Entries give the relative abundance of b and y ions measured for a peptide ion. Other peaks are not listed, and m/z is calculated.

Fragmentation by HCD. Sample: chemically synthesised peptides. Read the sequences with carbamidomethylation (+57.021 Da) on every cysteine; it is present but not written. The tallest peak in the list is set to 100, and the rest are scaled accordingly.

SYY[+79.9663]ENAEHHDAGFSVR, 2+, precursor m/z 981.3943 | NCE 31
<peaks>
175.1190   29% [y1]
274.1874   5% [y2]
361.2194   11% [y3]
494.1323   39% [b3]
565.3093   25% [y5]
623.1749   19% [b4]
636.3464   86% [y6]
670.3105   16% [y12++]
734.8318   20% [y13++]
751.3734   57% [y7]
808.2549   18% [b6]
856.3467   27% [y14++]
888.4323   100% [y8]
937.8783   10% [y15++]
1025.4912   72% [y9]
1074.3564   22% [b8]
1154.5337   35% [y10]
1225.5708   23% [y11]
1326.4423   27% [b10]
1339.6138   20% [y12]
1397.4794   7% [b11]
</peaks>

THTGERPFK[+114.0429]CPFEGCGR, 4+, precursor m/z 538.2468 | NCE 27
<peaks>
175.1190   2% [y1]
196.5892   1% [y3++]
225.0999   3% [y4++]
232.1404   5% [y2]
239.1139   37% [b2]
340.1616   5% [b3]
341.6670   3% [b6++]
390.2001   2% [b9+++]
392.1711   8% [y3]
411.6818   17% [y7++]
443.5437   10% [b10+++]
449.1925   89% [y4]
463.7276   2% [b8++]
475.8946   10% [b11+++]
491.6971   2% [y8++]
524.9174   24% [b12+++]
567.9316   14% [b13+++]
578.2351   100% [y5]
584.7965   3% [b9++]
604.2753   5% [y14+++]
637.9578   22% [y15+++]
664.8118   23% [b10++]
682.3267   3% [b6]
725.3035   15% [y6]
734.8267   3% [y11++]
786.8724   4% [b12++]
822.3563   20% [y7]
</peaks>

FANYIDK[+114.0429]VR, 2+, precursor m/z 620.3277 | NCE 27
<peaks>
175.1190   14% [y1]
219.1128   31% [b2]
274.1874   11% [y2]
333.1557   39% [b3]
372.7218   1% [y5++]
454.2534   8% [y6++]
496.2191   17% [b4]
511.2749   20% [y7++]
516.3253   16% [y3]
546.7935   9% [y8++]
609.3031   4% [b5]
631.3522   85% [y4]
724.3301   2% [b6]
744.4363   100% [y5]
907.4996   55% [y6]
966.4680   2% [b7]
1021.5425   60% [y7]
1065.5364   3% [b8]
1092.5796   12% [y8]
</peaks>

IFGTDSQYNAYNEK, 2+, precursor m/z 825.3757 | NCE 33
<peaks>
147.1128   27% [y1]
261.1598   97% [b2]
276.1554   30% [y2]
318.1812   35% [b3]
390.1983   98% [y3]
419.2289   6% [b4]
534.2559   9% [b5]
553.2617   98% [y4]
558.7515   2% [y9++]
621.2878   2% [b6]
624.2988   72% [y5]
695.2995   2% [y12++]
738.3417   82% [y6]
768.8337   7% [y13++]
901.4050   100% [y7]
912.4098   3% [b8]
1029.4636   26% [y8]
1097.4899   3% [b10]
1116.4956   56% [y9]
1231.5226   42% [y10]
1332.5702   17% [y11]
1389.5917   76% [y12]
1536.6602   12% [y13]
</peaks>

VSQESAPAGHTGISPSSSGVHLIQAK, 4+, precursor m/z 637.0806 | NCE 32
<peaks>
147.1128   17% [y1]
187.1077   25% [b2]
218.1499   15% [y2]
315.1663   5% [b3]
346.2085   14% [y3]
355.2214   25% [y6++]
404.7556   2% [y7++]
408.5629   5% [y12+++]
433.2664   5% [y8++]
444.2089   8% [b4]
459.2926   19% [y4]
476.7823   5% [y9++]
520.2984   10% [y10++]
531.2409   2% [b5]
563.8144   7% [y11++]
572.3766   20% [y5]
573.6443   3% [y17+++]
592.6515   5% [y18+++]
612.3408   64% [y12++]
616.3305   8% [y19+++]
648.6815   100% [y20+++]
655.8568   22% [y13++]
701.3712   22% [y22+++]
709.4355   29% [y6]
740.9095   10% [y15++]
744.3854   22% [y23+++]
791.4334   14% [y16++]
800.4032   3% [b25+++]
808.5040   3% [y7]
816.0822   3% [y25+++]
859.9628   5% [y17++]
865.5254   12% [y8]
888.4736   10% [y18++]
923.9921   3% [y19++]
952.5574   10% [y9]
972.5185   36% [y20++]
1008.0370   5% [y21++]
1039.5895   10% [y10]
1051.5531   10% [y22++]
1116.0743   5% [y23++]
1126.6215   8% [y11]
1223.6743   19% [y12]
1235.6014   2% [b13]
1310.7063   7% [y13]
1480.8118   2% [y15]
1581.8595   2% [y16]
</peaks>

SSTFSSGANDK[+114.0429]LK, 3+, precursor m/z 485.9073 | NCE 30
<peaks>
147.1128   54% [y1]
175.0713   72% [b2]
251.6710   2% [y3++]
260.1969   51% [y2]
276.1190   7% [b3]
309.1845   4% [y4++]
366.2060   13% [y5++]
401.7245   11% [y6++]
423.1874   6% [b4]
430.2352   12% [y7++]
473.7513   22% [y8++]
502.3347   50% [y3]
510.2195   2% [b5]
517.2673   24% [y9++]
590.8015   20% [y10++]
617.3617   77% [y4]
641.3253   8% [y11++]
654.2729   4% [b7]
684.8413   3% [y12++]
731.4046   100% [y5]
802.4418   28% [y6]
859.4632   63% [y7]
946.4952   61% [y8]
1033.5272   83% [y9]
1180.5957   4% [y10]
</peaks>

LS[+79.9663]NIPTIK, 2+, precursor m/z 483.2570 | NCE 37
<peaks>
147.1128   15% [y1]
260.1969   18% [y2]
281.0897   2% [b2]
361.2445   9% [y3]
395.1326   2% [b3]
458.2973   100% [y4]
571.3813   6% [y5]
685.4243   3% [y6]
852.4227   2% [y7]
</peaks>

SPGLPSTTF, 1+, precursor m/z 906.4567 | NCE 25
<peaks>
185.0921   3% [b2]
242.1135   8% [b3]
267.1339   1% [y2]
355.1976   10% [b4]
368.1816   2% [y3]
452.2504   3% [b5]
539.2824   5% [b6]
552.2664   100% [y5]
640.3301   7% [b7]
665.3505   4% [y6]
722.3719   3% [y7]
741.3777   8% [b8]
819.4247   5% [y8]
</peaks>

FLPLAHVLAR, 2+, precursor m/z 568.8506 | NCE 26
<peaks>
261.1598   6% [b2]
438.7743   100% [y8++]
458.3085   1% [y4]
495.3164   3% [y9++]
595.3674   3% [y5]
666.4045   3% [y6]
779.4886   1% [y7]
876.5414   13% [y8]
</peaks>

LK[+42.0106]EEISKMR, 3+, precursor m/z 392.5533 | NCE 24
<peaks>
175.1190   3% [y1]
261.1469   8% [y4++]
284.1969   18% [b2]
306.1594   10% [y2]
317.6889   8% [y5++]
382.2102   1% [y6++]
413.2395   4% [b3]
434.2544   8% [y3]
446.7315   36% [y7++]
501.2704   4% [b8++]
521.2864   25% [y4]
531.7842   100% [y8++]
542.2820   13% [b4]
634.3705   8% [y5]
763.4131   10% [y6]
892.4557   4% [y7]
</peaks>

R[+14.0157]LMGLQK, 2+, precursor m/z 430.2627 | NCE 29
<peaks>
147.1128   32% [y1]
236.6387   1% [b4++]
275.1714   6% [y2]
284.2081   3% [b2]
293.1807   3% [b5++]
388.2554   1% [y3]
415.2486   7% [b3]
445.2769   2% [y4]
472.2701   52% [b4]
576.3174   2% [y5]
585.3541   100% [b5]
689.4014   2% [y6]
713.4127   55% [b6]
</peaks>

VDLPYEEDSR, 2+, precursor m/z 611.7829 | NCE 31
<peaks>
175.1190   3% [y1]
215.1026   28% [b2]
262.1510   26% [y2]
328.1867   6% [b3]
377.1779   4% [y3]
399.6669   2% [y6++]
425.2395   1% [b4]
448.1932   78% [y7++]
504.7353   20% [y8++]
506.2205   9% [y4]
635.2631   20% [y5]
798.3264   26% [y6]
895.3792   100% [y7]
1008.4633   9% [y8]
1123.4902   7% [y9]
</peaks>